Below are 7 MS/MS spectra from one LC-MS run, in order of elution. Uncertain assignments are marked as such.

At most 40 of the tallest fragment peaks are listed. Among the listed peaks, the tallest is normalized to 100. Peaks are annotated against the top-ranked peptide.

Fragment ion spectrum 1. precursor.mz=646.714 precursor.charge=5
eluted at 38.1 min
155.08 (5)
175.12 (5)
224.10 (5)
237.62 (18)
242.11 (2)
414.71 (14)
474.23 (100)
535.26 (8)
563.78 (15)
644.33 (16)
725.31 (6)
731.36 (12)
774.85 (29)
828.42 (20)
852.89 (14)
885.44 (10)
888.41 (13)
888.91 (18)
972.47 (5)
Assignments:
175.12 → y1 +R
474.23 → y4 +P[Oxidation]GE
237.62 → y4 2+
644.33 → y6 +GL
731.36 → y7 +S
828.42 → y8 +P
414.71 → y8 2+
885.44 → y9 +G
972.47 → y10 +S
535.26 → y11 2+ +P
563.78 → y12 2+ +G
155.08 → b2 +GP
242.11 → b3 +S
725.31 → b16 2+
774.85 → b17 2+ +V
852.89 → b19 2+ +VG
888.41 → b20 2+ +A
224.10 → b3-H2O
888.91 → b20 2+ isotope
Suggested sequence: GPSGP[Oxidation]P[Oxidation]GPDGNKGEP[Oxidation]GVVGAVGTAGPSGPSGLP[Oxidation]GER [0.20] / GPSGPP[Oxidation]GP[Oxidation]DGNKGEP[Oxidation]GVVGAVGTAGPSGPSGLP[Oxidation]GER [0.20]

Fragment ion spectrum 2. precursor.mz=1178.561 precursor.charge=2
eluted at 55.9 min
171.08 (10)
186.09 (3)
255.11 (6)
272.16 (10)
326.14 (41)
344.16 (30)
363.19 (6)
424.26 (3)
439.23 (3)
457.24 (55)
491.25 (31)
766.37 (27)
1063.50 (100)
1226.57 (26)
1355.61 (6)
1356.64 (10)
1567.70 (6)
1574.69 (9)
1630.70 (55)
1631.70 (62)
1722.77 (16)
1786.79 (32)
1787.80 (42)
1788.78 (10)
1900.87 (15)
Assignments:
363.19 → y3 +SEK
491.25 → y5 +GA
766.37 → y7 +FQ
1063.50 → y10 +PAE
1226.57 → y11 +Y
1355.61 → y12 +E
1630.70 → y15 +GAM[Oxidation]
1786.79 → y17 +GV
186.09 → b2 +GQ
344.16 → b4 +SA
457.24 → b5 +I
255.11 → b3-H2O
326.14 → b4-H2O
439.23 → b5-H2O
272.16 → int. SAI
1631.70 → y15 isotope
1787.80 → y17 isotope
Suggested sequence: GQSAIIGVGAM[Oxidation]EYPAEFQGASEK [0.99]
PTMs: oxidation on M11
Share of listed intensity explained: 87%

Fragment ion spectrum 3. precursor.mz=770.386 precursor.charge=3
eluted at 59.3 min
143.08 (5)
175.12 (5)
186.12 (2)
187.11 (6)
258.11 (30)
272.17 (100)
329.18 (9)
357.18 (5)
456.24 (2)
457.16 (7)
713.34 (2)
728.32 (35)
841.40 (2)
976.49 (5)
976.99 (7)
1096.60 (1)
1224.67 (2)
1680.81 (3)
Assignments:
175.12 → y1 +R
272.17 → y2 +P
728.32 → y6
841.40 → y7 +I
976.49 → y18 2+
143.08 → b2 +AA
258.11 → b3 +D
357.18 → b4 +V
713.34 → b8
1096.60 → b12
329.18 → a4
186.12 → int. GK
457.16 → int. PEDD
976.99 → y18 2+ isotope
Suggested sequence: AADVGADLVGKVEQNIPEDDPR selected as M+1 [0.90]
PTMs: none
Share of listed intensity explained: 94%

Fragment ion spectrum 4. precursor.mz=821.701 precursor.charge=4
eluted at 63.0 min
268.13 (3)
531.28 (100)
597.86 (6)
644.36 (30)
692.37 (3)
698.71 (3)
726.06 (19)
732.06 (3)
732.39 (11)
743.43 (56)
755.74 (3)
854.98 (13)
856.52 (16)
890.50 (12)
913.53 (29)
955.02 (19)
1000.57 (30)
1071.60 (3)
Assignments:
531.28 → y5
644.36 → y6 +I
743.43 → y7 +V
856.52 → y8 +I
913.53 → y9 +G
1000.57 → y10 +S
1071.60 → y11 +A
597.86 → b11 2+
854.98 → b16 2+
890.50 → b17 2+ +A
955.02 → b18 2+ +E
Suggested sequence: ASIKPLEDKIVVQASEAETTTASGIVIPDTAK selected as M+1 [0.90]
PTMs: none
Share of listed intensity explained: 88%

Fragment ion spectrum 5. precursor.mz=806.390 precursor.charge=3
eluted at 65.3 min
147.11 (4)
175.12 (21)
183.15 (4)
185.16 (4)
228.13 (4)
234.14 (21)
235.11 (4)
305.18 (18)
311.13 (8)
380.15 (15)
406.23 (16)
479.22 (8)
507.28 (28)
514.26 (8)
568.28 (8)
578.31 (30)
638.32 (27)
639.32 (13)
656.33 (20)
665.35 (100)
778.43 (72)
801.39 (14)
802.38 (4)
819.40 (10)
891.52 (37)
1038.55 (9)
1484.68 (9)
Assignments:
147.11 → y1 +K
234.14 → y2 +S
305.18 → y3 +A
406.23 → y4 +T
507.28 → y5 +T
578.31 → y6 +A
665.35 → y7 +S
778.43 → y8 +L
891.52 → y9 +L
1038.55 → y10 +M[Oxidation]
1484.68 → y14
514.26 → b6
656.33 → b8 +AA
819.40 → b9 +Y
311.13 → b4-NH3
568.28 → b7-NH3
638.32 → b8-H2O
801.39 → b9-H2O
235.11 → int. AY
Suggested sequence: QAAGSVAAYLDDDTM[Oxidation]LLSATTASK selected as M+1 [0.99]
PTMs: oxidation on M15
Share of listed intensity explained: 86%

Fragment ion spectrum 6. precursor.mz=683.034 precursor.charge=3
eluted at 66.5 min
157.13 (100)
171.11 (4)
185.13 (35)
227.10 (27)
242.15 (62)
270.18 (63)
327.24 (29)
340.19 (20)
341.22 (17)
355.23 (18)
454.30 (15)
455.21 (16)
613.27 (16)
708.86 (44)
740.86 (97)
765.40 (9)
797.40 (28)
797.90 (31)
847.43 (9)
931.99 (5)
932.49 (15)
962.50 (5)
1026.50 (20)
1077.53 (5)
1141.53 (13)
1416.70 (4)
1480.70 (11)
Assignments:
613.27 → y5
1026.50 → y9
1141.53 → y10 +N[Deamidated]
1480.70 → y13 +PEL
740.86 → y13 2+
797.40 → y14 2+ +L
931.99 → y17 2+ +GLV
185.13 → b2 +AI
242.15 → b3 +G
355.23 → b4 +L
454.30 → b5 +V
962.50 → y9-CH4SO
1077.53 → y10-CH4SO
1416.70 → y13-CH4SO
708.86 → y13-CH4SO 2+
765.40 → y14-CH4SO 2+
157.13 → a2
327.24 → a4
171.11 → int. IG
227.10 → int. PE
270.18 → int. GLV
340.19 → int. LPE
455.21 → int. PELN[Deamidated]
797.90 → y14 2+ isotope
Suggested sequence: AIGLVLPELN[Deamidated]GKLDGYAM[Oxidation]R [0.90]
PTMs: deamidation on N10 and oxidation on M18
Share of listed intensity explained: 94%
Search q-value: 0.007

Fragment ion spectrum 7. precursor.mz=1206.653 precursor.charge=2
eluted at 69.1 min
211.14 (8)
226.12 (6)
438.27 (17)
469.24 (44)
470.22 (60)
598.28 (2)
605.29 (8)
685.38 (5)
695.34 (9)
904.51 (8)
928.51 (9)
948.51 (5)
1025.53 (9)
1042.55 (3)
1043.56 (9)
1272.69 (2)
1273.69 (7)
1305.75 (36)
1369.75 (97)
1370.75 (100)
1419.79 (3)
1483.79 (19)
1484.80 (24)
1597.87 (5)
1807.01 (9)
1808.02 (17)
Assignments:
948.51 → y10
1272.69 → y13 +PQV
1369.75 → y14 +P
685.38 → y14 2+
1483.79 → y15 +N
1807.01 → y18 +PIL
605.29 → b6
928.51 → b9 +PIL
1042.55 → b10 +N
1305.75 → y14-CH4SO
1419.79 → y15-CH4SO
1025.53 → b10-NH3
438.27 → int. PILN
1043.56 → b10 isotope
1273.69 → y13 isotope
1370.75 → y14 isotope
1484.80 → y15 isotope
1808.02 → y18 isotope
Suggested sequence: GALFDTPILNPPQVGM[Oxidation]LGTGAVVK selected as M+1 [0.60]

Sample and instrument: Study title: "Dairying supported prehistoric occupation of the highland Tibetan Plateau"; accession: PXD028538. Experimental condition: extract: SP3 protein extraction, tryptic peptides. Proteins were digested with trypsin. Data were collected on Q Exactive.